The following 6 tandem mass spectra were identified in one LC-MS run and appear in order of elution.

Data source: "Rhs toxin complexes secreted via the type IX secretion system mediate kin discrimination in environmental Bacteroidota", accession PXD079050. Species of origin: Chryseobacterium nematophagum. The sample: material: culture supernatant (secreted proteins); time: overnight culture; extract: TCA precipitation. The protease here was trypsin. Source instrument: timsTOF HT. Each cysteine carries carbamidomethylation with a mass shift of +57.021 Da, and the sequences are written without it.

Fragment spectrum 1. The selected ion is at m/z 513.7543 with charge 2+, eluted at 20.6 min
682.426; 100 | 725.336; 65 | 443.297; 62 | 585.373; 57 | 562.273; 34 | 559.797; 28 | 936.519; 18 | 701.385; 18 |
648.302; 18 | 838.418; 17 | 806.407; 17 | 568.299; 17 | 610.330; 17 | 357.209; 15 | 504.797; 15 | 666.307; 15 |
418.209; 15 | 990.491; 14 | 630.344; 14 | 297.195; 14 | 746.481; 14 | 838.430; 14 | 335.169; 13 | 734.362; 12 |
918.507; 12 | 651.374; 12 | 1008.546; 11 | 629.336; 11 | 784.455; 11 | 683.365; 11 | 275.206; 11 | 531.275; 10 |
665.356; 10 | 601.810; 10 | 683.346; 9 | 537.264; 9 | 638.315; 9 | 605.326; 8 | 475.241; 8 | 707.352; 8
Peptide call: STIYSYHR
ID confidence: 99%
Observed mass: 1025.494 Da
Fragment annotation: 475.24 y3, 562.27 y4, 725.34 y5, 838.42 y6

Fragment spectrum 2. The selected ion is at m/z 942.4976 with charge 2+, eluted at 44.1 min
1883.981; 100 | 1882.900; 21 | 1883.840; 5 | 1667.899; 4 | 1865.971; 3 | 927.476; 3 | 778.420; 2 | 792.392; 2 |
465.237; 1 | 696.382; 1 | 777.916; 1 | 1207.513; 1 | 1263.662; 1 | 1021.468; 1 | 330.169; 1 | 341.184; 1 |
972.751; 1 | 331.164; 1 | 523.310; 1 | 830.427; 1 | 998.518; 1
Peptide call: TDLYKGNYEQLIEGIK
ID confidence: 90%
Observed mass: 1882.981 Da
Fragment annotation: 1263.66 y11, 696.38 y12(2+), 777.92 y13(2+), 1667.90 y14, 330.17 b3, 792.39 b7, 1883.98 precursor, 778.42 y13(2+)+i

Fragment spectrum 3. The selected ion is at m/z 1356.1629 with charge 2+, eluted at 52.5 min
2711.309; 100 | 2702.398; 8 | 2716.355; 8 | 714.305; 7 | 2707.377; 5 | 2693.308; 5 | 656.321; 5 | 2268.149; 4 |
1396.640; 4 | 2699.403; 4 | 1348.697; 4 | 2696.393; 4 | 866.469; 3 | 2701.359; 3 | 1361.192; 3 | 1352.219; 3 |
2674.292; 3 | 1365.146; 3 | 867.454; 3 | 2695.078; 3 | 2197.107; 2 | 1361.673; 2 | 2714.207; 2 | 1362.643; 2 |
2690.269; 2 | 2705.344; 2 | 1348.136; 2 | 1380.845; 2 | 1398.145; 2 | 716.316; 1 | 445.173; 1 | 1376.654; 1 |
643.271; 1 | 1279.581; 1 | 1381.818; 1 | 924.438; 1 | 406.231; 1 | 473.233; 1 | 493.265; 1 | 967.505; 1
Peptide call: DGDGVAQAPINELDFTTTPIYSTGTK
ID confidence: 90%
Species: Chryseobacterium nematophagum; Observed mass: 2710.311 Da
Fragment annotation: 406.23 y4, 493.27 y5, 656.32 y6, 866.47 y8, 967.51 y9, 2197.11 y20, 2268.15 y21, 643.27 b7, 714.31 b8, 924.44 b10, 2711.31 precursor

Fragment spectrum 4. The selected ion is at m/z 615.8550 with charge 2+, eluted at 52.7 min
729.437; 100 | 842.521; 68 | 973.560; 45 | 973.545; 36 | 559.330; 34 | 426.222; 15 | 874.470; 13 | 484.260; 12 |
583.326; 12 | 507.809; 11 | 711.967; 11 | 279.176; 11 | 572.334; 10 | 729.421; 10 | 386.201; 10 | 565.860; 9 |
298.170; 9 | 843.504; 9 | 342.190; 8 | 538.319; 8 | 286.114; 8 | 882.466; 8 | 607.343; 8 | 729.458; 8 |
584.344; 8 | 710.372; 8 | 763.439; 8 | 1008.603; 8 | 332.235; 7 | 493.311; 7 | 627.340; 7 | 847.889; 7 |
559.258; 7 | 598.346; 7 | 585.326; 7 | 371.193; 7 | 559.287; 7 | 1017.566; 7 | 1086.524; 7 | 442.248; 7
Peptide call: GSIMLLGPMLAK
ID confidence: 90%
Species: Chryseobacterium nematophagum; Observed mass: 1229.695 Da
Fragment annotation: 559.33 y5, 729.44 y7, 842.52 y8, 973.56 y9, 484.26 b5-H2O, 882.47 b9-H2O, 607.34 precursor-NH3(2+)

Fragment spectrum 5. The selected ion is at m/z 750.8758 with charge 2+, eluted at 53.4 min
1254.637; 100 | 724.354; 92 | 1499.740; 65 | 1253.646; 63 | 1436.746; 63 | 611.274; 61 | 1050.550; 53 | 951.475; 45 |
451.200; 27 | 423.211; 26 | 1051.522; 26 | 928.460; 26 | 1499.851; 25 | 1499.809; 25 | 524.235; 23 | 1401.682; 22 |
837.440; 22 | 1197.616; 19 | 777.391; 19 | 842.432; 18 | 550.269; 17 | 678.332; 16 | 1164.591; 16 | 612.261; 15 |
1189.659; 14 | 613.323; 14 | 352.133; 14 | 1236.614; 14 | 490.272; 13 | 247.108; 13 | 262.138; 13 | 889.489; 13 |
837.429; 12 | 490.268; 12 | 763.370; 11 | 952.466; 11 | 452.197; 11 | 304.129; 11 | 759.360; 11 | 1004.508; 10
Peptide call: VM[+15.9949]GFVNILSFDDK
ID confidence: 99%
Species: Chryseobacterium nematophagum; Observed mass: 1499.737 Da
Fragment annotation: 262.14 y2, 524.24 y4, 611.27 y5, 724.35 y6, 837.44 y7, 951.48 y8, 1050.55 y9, 1197.62 y10, 1254.64 y11, 1401.68 y12, 247.11 b2, 304.13 b3, 451.20 b4, 550.27 b5, 777.39 b7, 1236.61 y11-H2O, 352.13 int. M[+15.9949]GF

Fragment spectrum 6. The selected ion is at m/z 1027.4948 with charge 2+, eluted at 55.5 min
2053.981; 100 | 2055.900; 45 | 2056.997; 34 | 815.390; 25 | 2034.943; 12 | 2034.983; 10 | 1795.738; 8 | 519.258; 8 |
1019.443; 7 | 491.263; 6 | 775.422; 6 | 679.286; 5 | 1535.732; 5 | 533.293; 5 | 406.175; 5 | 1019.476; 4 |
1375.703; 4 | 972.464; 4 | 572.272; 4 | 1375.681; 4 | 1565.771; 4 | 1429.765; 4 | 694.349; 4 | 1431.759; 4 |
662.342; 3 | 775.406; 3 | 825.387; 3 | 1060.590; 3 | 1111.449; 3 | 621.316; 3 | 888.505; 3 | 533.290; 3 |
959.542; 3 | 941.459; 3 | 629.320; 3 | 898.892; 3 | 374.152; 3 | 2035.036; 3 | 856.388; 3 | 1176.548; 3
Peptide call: GGGAYICGEETALLESLEGK
ID confidence: 90%
Species: Chryseobacterium nematophagum; Observed mass: 2052.975 Da
Fragment annotation: 533.29 y5, 662.34 y6, 775.42 y7, 888.51 y8, 959.54 y9, 1060.59 y10, 1375.70 y13, 1535.73 y14, 406.18 b5, 519.26 b6, 679.29 b7, 491.26 a6, 2053.98 precursor
Probably co-isolated: FICGGEESFGFMTGDFVR, charge 2, m/z 1028.46; its peaks: 694.35 y6, 972.46 y8, 1176.55 y10, 1795.74 y16